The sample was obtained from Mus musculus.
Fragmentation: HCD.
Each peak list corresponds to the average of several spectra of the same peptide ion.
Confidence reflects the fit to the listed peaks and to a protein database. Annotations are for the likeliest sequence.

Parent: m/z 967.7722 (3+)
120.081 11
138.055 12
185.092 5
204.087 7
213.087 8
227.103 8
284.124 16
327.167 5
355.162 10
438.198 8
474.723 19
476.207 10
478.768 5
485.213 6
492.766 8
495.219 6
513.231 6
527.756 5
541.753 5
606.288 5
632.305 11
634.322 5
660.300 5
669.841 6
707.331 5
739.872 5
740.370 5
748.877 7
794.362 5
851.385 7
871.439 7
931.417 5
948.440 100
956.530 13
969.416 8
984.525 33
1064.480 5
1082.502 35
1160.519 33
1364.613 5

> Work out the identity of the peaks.
606.288 (y5), 707.331 (y6 +T), 794.362 (y7 +S), 851.385 (y8 +G), 948.440 (y9 +P), 474.723 (y9 2+), 1160.519 (y11 +PD), 1364.613 (y13 +GF), 476.207 (b3 +[iTRAQ4plex]-EDS), 632.305 (b4 +R), 969.416 (b7 +GS[Phospho]L), 485.213 (b7 2+), 1082.502 (b8 +I), 541.753 (b8 2+), 931.417 (y9-NH3), 871.439 (b7-H3PO4), 984.525 (b8-H3PO4), 1064.480 (b8-H2O), 492.766 (b8-H3PO4 2+), 634.322 (b11-H3PO4 2+), 669.841 (b12-H3PO4 2+), 748.877 (b14-H3PO4 2+), 185.092 (int. PD-CO), 213.087 (int. PD), 227.103 (int. PE), 284.124 (int. PEG), 355.162 (int. PEGA), 513.231 (int. PEGATG), 120.081 (immonium F)

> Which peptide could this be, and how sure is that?
[iTRAQ4plex]-EDSRGS[Phospho]LIPEGATGFPDPGSTSENTR
How sure: strong
Competing matches: [iTRAQ4plex]-EDS[Phospho]RGSLIPEGATGFPDPGSTSENTR - very weak

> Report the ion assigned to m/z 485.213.
At m/z 485.213: b7 2+, corresponding to the first 7 residues (EDSRGSL), charge 2+.

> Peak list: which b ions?
b3, b4, b7 and b8.